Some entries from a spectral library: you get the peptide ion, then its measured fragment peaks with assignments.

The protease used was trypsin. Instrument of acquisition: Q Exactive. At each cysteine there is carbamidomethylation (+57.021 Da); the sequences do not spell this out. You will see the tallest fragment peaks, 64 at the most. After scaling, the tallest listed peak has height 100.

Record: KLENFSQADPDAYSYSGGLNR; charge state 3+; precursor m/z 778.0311
178.05:9,210.03:84,213.09:50 <int DP>,223.11:8,224.26:6,
284.13:24 <int ADP>,330.13:32,429.20:11,498.22:11,516.29:30 <y5>,
603.33:76 <y6>,632.34:7 <b5>,650.31:9 <y12++>,658.81:8 <b12++>,713.83:23,
766.39:62 <y7>,768.44:40,847.44:8 <b7>,853.42:100 <y8>,918.48:8 <b8>,
940.53:28,1016.49:52 <y9>,1033.49:77 <b9>,1034.51:29,1245.58:10 <b11>,
1299.60:9 <y12>,1316.61:25 <b12>
Chance of being right: 0.99